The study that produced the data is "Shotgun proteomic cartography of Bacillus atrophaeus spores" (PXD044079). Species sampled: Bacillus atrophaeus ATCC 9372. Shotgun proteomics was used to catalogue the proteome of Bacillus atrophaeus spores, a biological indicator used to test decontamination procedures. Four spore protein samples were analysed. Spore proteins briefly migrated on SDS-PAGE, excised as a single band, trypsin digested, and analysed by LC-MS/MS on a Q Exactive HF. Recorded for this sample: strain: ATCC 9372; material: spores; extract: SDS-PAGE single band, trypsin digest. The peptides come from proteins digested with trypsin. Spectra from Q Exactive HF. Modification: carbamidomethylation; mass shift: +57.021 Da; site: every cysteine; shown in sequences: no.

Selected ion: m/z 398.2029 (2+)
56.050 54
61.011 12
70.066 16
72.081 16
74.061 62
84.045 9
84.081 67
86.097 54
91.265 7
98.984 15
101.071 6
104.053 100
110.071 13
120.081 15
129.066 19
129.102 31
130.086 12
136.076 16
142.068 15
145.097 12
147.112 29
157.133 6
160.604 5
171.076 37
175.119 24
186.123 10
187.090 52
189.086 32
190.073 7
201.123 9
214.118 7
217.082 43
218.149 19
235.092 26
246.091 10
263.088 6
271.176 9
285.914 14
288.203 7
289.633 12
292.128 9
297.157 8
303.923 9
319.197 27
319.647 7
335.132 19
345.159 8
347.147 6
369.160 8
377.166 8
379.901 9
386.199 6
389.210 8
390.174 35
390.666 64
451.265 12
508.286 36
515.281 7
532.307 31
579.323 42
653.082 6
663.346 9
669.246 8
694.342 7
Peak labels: 175.119 y1 +R; 288.203 y2 +I; 451.265 y3 +Y; 508.286 y4 +G; 579.323 y5 +A; 694.342 y6 +D; 217.082 b2 +TD; 271.176 y2-NH3; 74.061 a1; 189.086 a2; 292.128 int AGY; 86.097 Imm-L/I; 136.076 Imm-Y
First choice: TDAGYIR (prob. 99%)
Elemental formula: C34H54N10O12; Explained intensity: 27%; Backbone bonds with an ion: 6 of 6